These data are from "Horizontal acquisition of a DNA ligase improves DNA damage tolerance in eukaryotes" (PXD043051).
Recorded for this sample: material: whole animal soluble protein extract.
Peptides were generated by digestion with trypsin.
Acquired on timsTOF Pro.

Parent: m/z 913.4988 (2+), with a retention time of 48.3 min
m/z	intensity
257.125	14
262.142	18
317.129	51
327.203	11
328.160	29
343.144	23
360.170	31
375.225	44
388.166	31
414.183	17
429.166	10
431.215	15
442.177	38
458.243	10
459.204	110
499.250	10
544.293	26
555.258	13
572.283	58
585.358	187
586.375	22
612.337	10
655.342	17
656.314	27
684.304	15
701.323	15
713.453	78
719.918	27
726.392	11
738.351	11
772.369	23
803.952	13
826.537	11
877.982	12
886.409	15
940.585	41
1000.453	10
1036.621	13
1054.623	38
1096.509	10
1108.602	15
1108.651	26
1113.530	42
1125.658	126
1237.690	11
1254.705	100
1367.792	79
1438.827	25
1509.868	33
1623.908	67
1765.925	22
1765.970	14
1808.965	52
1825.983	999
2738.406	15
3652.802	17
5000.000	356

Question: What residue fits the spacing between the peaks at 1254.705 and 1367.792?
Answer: Gap of 113.087 observed, consistent with residue mass 113.084 for leucine or isoleucine (L/I).

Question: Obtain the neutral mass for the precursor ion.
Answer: Using (m/z − 1.00728) × 2, the mass is 1824.983 Da.

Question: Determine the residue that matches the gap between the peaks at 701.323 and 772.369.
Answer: Gap of 71.046 observed, consistent with residue mass 71.037 for alanine (A).

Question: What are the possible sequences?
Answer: AMNAAIEANNIKPIIDK - 99%

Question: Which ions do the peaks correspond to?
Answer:
257.125: int NAA
262.142: y(2)
317.129: b(3)
360.170: a(4)
375.225: y(3)
388.166: b(4)
442.177: b(5)-NH3
459.204: b(5)
544.293: a(6)
555.258: b(6)-NH3
572.283: b(6)
585.358: y(5)
684.304: b(7)-NH3
701.323: b(7)
713.453: y(6)
719.918: y(13)++
726.392: b(14)++
772.369: b(8)
803.952: y(15)-NH3++
826.537: y(7)
877.982: y(16)++
886.409: b(9)
940.585: y(8)
1000.453: b(10)
1036.621: y(9)-H2O
1054.623: y(9)
1096.509: b(11)-NH3
1108.651: y(10)-NH3
1113.530: b(11)
1125.658: y(10)
1237.690: y(11)-NH3
1254.705: y(11)
1367.792: y(12)
1438.827: y(13)
1509.868: y(14)
1623.908: y(15)
1825.983: prec

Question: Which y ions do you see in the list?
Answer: y2, y3, y5, y6, y7, y8, y9, y10, y11, y12, y13, y14, y15 and y16.